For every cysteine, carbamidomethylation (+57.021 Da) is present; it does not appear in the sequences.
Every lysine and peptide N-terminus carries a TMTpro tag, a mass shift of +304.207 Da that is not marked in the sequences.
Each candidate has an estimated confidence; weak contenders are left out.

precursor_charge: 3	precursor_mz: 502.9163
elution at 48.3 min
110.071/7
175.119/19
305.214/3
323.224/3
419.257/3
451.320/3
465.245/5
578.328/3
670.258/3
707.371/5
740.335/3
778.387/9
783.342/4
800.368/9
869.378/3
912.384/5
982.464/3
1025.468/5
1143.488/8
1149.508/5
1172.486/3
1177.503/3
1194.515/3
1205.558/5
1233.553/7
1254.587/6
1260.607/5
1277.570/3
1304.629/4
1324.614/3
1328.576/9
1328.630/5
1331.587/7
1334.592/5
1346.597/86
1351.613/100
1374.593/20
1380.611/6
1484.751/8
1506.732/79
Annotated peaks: 175.119 [y1 +R], 778.387 [y7], 465.245 [b1 +C], 578.328 [b2 +I], 1233.553 [b8], 912.384 [y8-NH3], 1025.468 [y9-NH3], 1205.558 [a8], 1506.732 [precursor], 305.214 [intact tag]
Interpretation: CIELSCGSVR + a sodium ion in place of a proton (+21.982 Da) (site open)
Est. probability: 0.40

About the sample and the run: Sample from Rattus norvegicus. Sample conditions: material: hippocampus; time: young adult (8 weeks old at start); tmt mix: ethanol gavage and water gavage rats; fraction: 24. The enzyme used for digestion was trypsin. What were the spectra measured on? Q Exactive HF.